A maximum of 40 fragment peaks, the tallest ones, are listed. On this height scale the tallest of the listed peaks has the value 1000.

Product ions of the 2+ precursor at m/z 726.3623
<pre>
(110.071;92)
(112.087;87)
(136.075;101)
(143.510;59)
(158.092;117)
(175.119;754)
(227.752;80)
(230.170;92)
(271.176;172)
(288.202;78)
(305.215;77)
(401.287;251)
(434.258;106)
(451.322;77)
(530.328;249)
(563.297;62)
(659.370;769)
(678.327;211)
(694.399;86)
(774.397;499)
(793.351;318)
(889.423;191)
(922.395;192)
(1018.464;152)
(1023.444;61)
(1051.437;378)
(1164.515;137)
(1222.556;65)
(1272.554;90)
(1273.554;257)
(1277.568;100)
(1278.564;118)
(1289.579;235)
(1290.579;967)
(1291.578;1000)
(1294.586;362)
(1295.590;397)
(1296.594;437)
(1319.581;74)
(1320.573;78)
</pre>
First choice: (tmtpro)-EEDDEELLR [0.99]
Mods: a TMTpro tag on the N-terminus
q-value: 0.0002
Taxon: Homo sapiens
Neutral mass: 1450.710 Da
Ion assignments:
  112.087 immonium R-NH3
  158.092 y_1-NH3
  175.119 y_1
  271.176 y_2-NH3
  288.202 y_2
  305.215 tag ion
  401.287 y_3
  434.258 b_1
  530.328 y_4
  563.297 b_2
  659.370 y_5
  678.327 b_3
  774.397 y_6
  793.351 b_4
  889.423 y_7
  922.395 b_5
  1018.464 y_8
  1023.444 a_6
  1051.437 b_6
  1164.515 b_7

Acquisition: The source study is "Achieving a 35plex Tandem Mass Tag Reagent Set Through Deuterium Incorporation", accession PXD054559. Sample organism: Homo sapiens. Sample details: material: cells. The digestion used trypsin. Precursors were fragmented using HCD.